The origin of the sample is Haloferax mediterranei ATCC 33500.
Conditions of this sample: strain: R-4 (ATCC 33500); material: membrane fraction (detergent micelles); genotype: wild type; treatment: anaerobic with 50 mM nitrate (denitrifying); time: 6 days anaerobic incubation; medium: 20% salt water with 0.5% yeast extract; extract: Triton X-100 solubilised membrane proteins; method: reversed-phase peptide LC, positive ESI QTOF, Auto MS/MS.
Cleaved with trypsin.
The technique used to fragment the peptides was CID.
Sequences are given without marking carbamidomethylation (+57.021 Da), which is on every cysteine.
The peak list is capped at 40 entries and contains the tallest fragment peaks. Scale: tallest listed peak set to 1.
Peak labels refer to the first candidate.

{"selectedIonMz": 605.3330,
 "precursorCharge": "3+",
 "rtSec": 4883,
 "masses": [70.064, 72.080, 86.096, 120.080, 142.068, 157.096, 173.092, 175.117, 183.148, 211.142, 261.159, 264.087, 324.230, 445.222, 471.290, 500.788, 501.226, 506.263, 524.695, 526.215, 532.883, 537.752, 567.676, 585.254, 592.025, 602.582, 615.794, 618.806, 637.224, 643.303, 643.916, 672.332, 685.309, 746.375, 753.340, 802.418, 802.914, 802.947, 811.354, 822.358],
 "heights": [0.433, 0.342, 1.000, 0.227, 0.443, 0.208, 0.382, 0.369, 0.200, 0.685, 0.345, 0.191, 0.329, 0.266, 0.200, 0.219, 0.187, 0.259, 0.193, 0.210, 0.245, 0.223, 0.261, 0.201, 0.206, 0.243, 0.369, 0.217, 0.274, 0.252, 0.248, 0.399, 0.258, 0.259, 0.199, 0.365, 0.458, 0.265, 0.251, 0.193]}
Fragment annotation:
ion	m/z
y(1) +R	175.117
y(9)++	537.752
y(11)++ +GV	615.794
y(12)++ +L	672.332
y(14)++ +LF	802.418
b(2) +PI	211.142
b(3) +L	324.230
b(4) +F	471.290
a(2)	183.148
int. GV	157.096
int. LF	261.159
immonium P	70.064
immonium V	72.080
immonium L/I	86.096
immonium F	120.080
y(14)++ isotope	802.914
Possible identities:
1. PILFLGVGQGYDHIER 55%
Precursor neutral mass: 1812.977 Da